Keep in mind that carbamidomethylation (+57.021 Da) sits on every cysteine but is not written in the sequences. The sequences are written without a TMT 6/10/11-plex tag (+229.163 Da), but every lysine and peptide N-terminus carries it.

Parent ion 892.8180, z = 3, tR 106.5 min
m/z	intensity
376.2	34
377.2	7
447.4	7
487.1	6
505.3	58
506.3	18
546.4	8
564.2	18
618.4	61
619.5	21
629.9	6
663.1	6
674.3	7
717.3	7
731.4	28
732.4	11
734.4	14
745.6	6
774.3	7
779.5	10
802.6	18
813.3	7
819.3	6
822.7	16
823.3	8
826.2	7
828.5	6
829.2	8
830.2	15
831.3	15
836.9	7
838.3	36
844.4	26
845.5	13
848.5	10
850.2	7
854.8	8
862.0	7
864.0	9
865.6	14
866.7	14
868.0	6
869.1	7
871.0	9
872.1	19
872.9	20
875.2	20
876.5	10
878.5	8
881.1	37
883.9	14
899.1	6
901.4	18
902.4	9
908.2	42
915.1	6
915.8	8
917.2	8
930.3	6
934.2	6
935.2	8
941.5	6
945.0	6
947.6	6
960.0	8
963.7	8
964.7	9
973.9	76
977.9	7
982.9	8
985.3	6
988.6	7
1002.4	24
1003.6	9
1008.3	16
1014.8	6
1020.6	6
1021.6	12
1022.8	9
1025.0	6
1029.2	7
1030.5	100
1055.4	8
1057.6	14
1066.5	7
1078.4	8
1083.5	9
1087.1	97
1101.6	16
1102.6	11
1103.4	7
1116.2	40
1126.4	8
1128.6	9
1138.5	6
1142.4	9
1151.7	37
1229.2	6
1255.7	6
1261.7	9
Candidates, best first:
1. PGEFGLASICNGGGGASALLIEK [99%]
Modifications: only the fixed ones
Calculated mass: 2675.4358 Da
Precursor mass error: -1.4 ppm
Bonds covered: 11 of 22
Organism: Mus musculus
Fragment ions: 376.2 = y1+; 377.2 = y1+ iso1; 505.3 = y2+; 506.3 = y2+ iso1; 618.4 = y3+; 619.5 = y3+ iso1; 717.3 = b5+; 731.4 = y4+; 732.4 = y4+ iso1; 779.5 = y14-H2O++; 802.6 = b15++; 838.3 = b16++; 881.1 = b17++; 901.4 = b7+; 902.4 = b7+ iso1; 964.7 = b19-H2O++; 973.9 = b19++; 1002.4 = y7+; 1003.6 = y7+ iso1; 1030.5 = b20++; 1101.6 = b9+; 1102.6 = b9+ iso1; 1261.7 = b10+

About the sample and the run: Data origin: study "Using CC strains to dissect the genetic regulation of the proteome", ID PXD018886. Material from Mus musculus was analysed. Experimental condition: material: liver; strain: Collaborative Cross inbred strains (mixed); mixed: 10 Collaborative Cross mice of both sexes plus pooled reference channel. Proteolysis: trypsin. The mass spectrometer used was Orbitrap Fusion Lumos, with CID as the fragmentation method. Low-resolution MS/MS; allow 0.5 m/z on fragment masses.